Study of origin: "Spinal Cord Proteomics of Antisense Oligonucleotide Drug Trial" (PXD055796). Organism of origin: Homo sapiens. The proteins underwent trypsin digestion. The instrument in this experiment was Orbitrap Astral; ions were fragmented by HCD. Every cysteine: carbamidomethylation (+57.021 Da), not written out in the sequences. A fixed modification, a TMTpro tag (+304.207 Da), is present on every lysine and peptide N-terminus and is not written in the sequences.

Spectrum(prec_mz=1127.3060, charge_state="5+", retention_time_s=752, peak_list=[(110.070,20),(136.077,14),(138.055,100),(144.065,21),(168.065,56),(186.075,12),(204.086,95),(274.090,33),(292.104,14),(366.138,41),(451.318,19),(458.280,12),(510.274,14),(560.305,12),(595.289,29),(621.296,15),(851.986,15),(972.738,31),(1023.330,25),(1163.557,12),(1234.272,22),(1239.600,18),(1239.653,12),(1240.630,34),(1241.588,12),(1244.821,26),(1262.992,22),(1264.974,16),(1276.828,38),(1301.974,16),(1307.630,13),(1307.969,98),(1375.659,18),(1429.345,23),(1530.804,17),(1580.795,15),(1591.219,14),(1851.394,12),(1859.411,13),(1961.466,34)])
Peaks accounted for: -
Shortlist: unassigned
Observed mass: 5631.494 Da